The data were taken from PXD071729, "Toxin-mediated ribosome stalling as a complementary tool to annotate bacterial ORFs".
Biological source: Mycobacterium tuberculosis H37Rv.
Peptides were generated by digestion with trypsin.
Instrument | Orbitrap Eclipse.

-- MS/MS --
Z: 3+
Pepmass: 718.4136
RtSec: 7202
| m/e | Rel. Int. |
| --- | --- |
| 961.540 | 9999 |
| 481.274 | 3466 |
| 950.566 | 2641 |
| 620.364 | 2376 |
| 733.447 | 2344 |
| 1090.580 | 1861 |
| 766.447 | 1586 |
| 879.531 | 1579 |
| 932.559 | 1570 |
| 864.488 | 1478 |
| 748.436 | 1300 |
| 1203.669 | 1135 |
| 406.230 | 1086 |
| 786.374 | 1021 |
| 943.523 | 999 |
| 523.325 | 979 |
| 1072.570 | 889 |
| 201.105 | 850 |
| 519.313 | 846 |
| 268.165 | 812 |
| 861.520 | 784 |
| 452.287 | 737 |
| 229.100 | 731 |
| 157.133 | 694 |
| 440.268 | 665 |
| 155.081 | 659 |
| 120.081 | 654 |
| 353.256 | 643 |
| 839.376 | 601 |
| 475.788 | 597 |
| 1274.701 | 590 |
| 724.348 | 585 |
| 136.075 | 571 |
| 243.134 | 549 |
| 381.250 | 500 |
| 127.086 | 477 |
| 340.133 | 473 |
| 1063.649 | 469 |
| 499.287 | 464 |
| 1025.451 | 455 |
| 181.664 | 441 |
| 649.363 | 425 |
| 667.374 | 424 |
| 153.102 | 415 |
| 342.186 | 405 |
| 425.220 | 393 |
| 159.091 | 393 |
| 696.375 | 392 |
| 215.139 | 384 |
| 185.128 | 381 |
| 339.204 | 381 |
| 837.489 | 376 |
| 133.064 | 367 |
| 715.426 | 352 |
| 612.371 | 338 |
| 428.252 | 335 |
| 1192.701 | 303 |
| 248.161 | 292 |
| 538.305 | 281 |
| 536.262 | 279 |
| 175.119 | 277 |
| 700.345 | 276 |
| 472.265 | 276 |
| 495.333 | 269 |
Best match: GPLLAAGSVLAIEPMLTLGTTK (very strong, 99%)
PTMs: none; Explained intensity: 79%; Bonds covered: 17 of 21; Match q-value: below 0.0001; Taxon: Mycobacterium tuberculosis; Stretches of unproven order: G1-P2, G7-S8, G19-T20, T21-K22
Marked peaks: a2+ 127.086 | b2+ 155.081 | internal-LA-CO 157.133 | internal-LA 185.128 | internal-PM-CO 201.105 | internal-LT 215.139 | internal-PM 229.100 | internal-IE 243.134 | y2+ 248.161 | b3+ 268.165 | internal-PML 342.186 | a4+ 353.256 | b4+ 381.250 | y4+ 406.230 | b5+ 452.287 | y9-H2O++ 472.265 | y9++ 481.274 | a6+ 495.333 | y5+ 519.313 | b6+ 523.325 | y6+ 620.364 | b8-H2O+ 649.363 | b8+ 667.374 | y7+ 733.447 | b9-H2O+ 748.436 | b9+ 766.447 | b10-H2O+ 861.520 | y8+ 864.488 | b10+ 879.531 | b11-H2O+ 932.559 | b11+ 950.566 | y9+ 961.540 | b12+ 1063.649 | y10-H2O+ 1072.570 | y10+ 1090.580 | b13+ 1192.701 | y11+ 1203.669 | y12+ 1274.701